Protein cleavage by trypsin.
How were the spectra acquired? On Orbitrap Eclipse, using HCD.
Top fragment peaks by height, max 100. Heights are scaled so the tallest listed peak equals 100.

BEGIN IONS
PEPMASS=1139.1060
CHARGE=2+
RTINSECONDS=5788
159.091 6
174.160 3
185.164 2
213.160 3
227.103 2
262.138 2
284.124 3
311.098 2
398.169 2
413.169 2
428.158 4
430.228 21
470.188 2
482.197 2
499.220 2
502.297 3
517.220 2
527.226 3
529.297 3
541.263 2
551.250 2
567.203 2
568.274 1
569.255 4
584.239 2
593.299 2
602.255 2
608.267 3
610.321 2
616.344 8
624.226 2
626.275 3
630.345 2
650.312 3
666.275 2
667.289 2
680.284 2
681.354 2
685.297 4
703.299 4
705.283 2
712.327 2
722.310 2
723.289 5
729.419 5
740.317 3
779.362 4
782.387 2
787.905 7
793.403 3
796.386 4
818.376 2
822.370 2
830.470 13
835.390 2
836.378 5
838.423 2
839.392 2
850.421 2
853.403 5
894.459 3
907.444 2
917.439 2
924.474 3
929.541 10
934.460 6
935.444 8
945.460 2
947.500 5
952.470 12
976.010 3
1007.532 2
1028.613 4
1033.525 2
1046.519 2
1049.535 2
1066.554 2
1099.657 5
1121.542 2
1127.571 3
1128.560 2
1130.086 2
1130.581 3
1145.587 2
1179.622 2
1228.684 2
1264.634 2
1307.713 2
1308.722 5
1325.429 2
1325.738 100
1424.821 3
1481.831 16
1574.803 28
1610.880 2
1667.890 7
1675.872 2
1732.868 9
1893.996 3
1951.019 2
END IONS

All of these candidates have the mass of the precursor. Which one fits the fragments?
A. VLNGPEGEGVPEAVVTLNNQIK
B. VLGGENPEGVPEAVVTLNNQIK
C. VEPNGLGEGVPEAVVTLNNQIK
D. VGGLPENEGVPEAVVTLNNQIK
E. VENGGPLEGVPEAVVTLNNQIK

Choice A (VLNGPEGEGVPEAVVTLNNQIK).

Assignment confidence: confident, 99%
Peak labels: 1325.738 is y12+, 1481.831 is y14+, 830.470 is y7+, 952.470 is b10+, 929.541 is y8+, 935.444 is b10-NH3+, 616.344 is y5+, 1667.890 is y16+, 934.460 is b10-H2O+, 1099.657 is y10+, 836.378 is b9-NH3+, 1308.722 is y12-NH3+, 947.500 is y18++, 729.419 is y6+, 853.403 is b9+, 1028.613 is y9+, 569.255 is internal-PEGEGV, 779.362 is b8-NH3+, 796.386 is b8+, 924.474 is a10+, 213.160 is b2+, 284.124 is internal-GPE, 976.010 is y19++, 1424.821 is y13+, 1893.996 is y18+, 1130.581 is prec-NH3++, 650.312 is b7-NH3+, 502.297 is y4+, 1610.880 is y15+, 1307.713 is y12-H2O+, 835.390 is b9-H2O+, 413.169 is internal-PEGE, 470.188 is internal-PEGEG, 1228.684 is y11+, 610.321 is b6+, 593.299 is b6-NH3+, 1951.019 is y19+, 398.169 is internal-NGPE, 185.164 is a2+, 1049.535 is b11+, 227.103 is internal-PE, 1130.086 is prec-H2O++
Probably mixed in: GDWSVGTPGGVQEITYTVPADK [z=2] - 262.138 is y2+, 430.228 is y4+, 529.297 is y5+, 602.255 is b6+, 630.345 is y6+, 894.459 is y8+, 1264.634 is y11+, 1574.803 is y15+, 1732.868 is y17+